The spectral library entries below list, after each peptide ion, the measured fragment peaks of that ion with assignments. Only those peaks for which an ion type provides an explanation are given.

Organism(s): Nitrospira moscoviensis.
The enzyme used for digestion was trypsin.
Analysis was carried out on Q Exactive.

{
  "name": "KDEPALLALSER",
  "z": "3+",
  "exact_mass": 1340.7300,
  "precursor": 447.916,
  "peak_mz": [102.055, 112.087, 158.092, 175.119, 216.135, 244.130, 282.179, 373.170, 391.190, 504.276, 541.256, 575.312, 654.339, 688.388],
  "h": [28, 12, 27, 100, 11, 10, 17, 16, 57, 61, 39, 97, 42, 24],
  "assignment": ["Imm-E", "Imm-R-NH3", "y1-NH3", "y1", "a2", "b2", "internal PAL", "b3", "y3", "y4", "b5", "y5", "b6", "y6"]
}
Certainty: 99%

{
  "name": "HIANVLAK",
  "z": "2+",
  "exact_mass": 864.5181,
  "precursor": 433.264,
  "peak_mz": [72.081, 84.081, 86.097, 87.055, 101.107, 110.071, 129.102, 130.086, 147.112, 218.149, 223.154, 251.149, 285.154, 299.168, 304.175, 331.234, 398.239, 436.229, 507.299, 535.295, 615.374],
  "h": [82, 58, 68, 4, 5, 100, 68, 45, 61, 21, 47, 32, 15, 6, 4, 7, 12, 20, 12, 33, 6],
  "assignment": ["Imm-V", "Imm-K-NH3", "Imm-L/I", "Imm-N", "Imm-K", "Imm-H", "y1-H2O", "y1-NH3", "y1", "y2", "a2", "b2", "internal ANV", "internal IAN", "b3-H2O", "y3", "internal IANV", "b4", "a5", "b5", "y6"]
}
Certainty: 98%